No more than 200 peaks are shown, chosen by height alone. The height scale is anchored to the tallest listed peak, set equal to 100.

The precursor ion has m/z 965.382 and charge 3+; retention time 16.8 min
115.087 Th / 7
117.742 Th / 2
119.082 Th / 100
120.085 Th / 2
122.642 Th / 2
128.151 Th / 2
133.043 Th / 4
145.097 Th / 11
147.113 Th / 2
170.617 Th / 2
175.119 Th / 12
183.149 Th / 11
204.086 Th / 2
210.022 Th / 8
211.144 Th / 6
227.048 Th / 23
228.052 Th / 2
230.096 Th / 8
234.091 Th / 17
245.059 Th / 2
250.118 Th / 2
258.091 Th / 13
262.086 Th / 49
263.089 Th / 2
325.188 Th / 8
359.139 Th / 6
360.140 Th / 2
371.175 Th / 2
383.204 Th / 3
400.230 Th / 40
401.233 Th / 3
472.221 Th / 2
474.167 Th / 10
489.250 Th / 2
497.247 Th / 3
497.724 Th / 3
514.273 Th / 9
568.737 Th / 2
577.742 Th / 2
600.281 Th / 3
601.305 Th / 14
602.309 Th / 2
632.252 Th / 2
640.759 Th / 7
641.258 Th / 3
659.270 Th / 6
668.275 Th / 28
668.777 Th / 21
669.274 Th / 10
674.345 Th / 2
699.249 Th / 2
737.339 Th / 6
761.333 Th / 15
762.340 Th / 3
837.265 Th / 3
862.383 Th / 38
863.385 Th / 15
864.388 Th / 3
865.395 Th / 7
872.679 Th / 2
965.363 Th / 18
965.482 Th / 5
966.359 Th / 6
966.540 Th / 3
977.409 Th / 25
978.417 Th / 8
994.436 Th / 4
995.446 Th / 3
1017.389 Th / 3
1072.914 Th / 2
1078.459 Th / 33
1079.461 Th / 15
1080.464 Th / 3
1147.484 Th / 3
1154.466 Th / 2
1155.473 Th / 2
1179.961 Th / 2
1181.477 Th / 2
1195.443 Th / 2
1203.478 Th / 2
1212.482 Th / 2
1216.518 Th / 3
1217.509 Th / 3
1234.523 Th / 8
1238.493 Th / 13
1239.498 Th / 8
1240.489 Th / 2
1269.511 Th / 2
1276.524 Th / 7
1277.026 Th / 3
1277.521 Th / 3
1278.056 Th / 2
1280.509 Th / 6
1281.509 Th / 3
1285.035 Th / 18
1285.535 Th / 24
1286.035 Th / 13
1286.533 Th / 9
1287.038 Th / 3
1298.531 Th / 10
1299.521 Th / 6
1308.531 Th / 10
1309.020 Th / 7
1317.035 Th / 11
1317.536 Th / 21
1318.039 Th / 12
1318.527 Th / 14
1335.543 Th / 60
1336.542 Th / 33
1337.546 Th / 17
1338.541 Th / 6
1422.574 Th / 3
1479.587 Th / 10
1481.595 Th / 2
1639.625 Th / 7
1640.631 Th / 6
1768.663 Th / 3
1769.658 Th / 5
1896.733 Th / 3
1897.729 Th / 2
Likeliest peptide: TC[+57.0215]PLNM[+15.9949]QHQEC[+57.0215]GSPC[+57.0215]TDTC[+57.0215]SNPQR 99%
Mods: carbamidomethylation on C2, oxidation on M6, carbamidomethylation on C11, carbamidomethylation on C15 and carbamidomethylation on C19
Matched intensity: 68%
Backbone bonds with an ion: 19 of 23
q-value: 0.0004
Taxon: Homo sapiens
Precursor neutral mass: 2893.124 Da
Peak annotations:
133.04 immonium C(cam)
175.12 y(1)
183.15 PL-CO internal
211.14 PL internal
230.10 C[+57.0215]P-CO internal
234.09 a(2)
258.09 C[+57.0215]P internal
262.09 b(2)
263.09 b(2) M+1
325.19 PLN internal
359.14 b(3)
360.14 b(3) M+1
371.18 C[+57.0215]PL internal
383.20 y(3)-NH3
400.23 y(3)
401.23 y(3) M+1
472.22 b(4)
474.17 PC[+57.0215]TD internal
497.25 y(4)-NH3
514.27 y(4)
600.28 PLNM[+15.9949]Q internal
601.31 y(5)
602.31 y(5) M+1
659.27 y(11)-H2O²⁺
668.28 y(11)²⁺
668.78 y(11)²⁺ M+1
669.27 y(11)²⁺ M+2
737.34 PLNM[+15.9949]QH internal
761.33 y(6)
762.34 y(6) M+1
862.38 y(7)
863.39 y(7) M+1
864.39 y(7) M+2
977.41 y(8)
978.42 y(8) M+1
1017.39 y(17)²⁺
1072.91 y(18)-NH3²⁺
1078.46 y(9)
1079.46 y(9) M+1
1080.46 y(9) M+2
1238.49 y(10)
1239.50 y(10) M+1
1285.04 y(22)-CH4SO²⁺
1285.54 y(22)-CH4SO²⁺ M+1
1286.04 y(22)-CH4SO²⁺ M+2
1286.53 y(22)-CH4SO²⁺ M+3
1308.53 y(22)-NH3²⁺
1317.04 y(22)²⁺
1317.54 y(11)-H2O
1335.54 y(11)
1336.54 y(11) M+1
1337.55 y(11) M+2
1338.54 y(11) M+3
1422.57 y(12)
1479.59 y(13)
1639.63 y(14)
1640.63 y(14) M+1
1768.66 y(15)
1769.66 y(15) M+1
1896.73 y(16)
1897.73 y(16) M+1

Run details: Species: Homo sapiens. Experimental condition: material: sputum. The proteins underwent trypsin digestion. The instrument in this experiment was Q Exactive HF.